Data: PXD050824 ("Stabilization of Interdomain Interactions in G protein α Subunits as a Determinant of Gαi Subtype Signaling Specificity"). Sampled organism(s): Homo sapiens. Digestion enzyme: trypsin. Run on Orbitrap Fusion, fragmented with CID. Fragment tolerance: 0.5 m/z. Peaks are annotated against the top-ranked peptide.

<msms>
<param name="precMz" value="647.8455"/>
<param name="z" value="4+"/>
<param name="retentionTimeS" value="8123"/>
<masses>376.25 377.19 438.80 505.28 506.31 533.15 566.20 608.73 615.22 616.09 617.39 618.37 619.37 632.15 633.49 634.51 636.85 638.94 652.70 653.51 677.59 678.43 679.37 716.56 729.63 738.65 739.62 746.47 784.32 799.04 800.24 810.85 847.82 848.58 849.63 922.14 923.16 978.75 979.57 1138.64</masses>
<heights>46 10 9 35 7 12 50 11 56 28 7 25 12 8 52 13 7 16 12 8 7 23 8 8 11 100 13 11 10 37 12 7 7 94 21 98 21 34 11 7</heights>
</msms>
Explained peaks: 376.25 (y1) | 505.28 (y2) | 633.49 (y3) | 746.47 (y4) | 799.04 (b12²⁺) | 848.58 (b13²⁺) | 922.14 (b14²⁺) | 978.75 (b15²⁺) | 377.19 (y1 iso1) | 506.31 (y2 iso1) | 634.51 (y3 iso1)
Top hit: [TMT6plex]-RQAFTPSSTMMEVFLQEK[TMT6plex]
Confidence: strong
Formula: C109[13C]8H188N26[15N]2O33S2 | Error: -0.6 ppm | Backbone bonds with an ion: 6 of 17 | From protein: Ubiquitin-associated protein 2-like (UBAP2L, Q14157) | Residues: 421-438 | Observed mass: 2587.353 Da | Order not fixed by the main ion series: R1-E12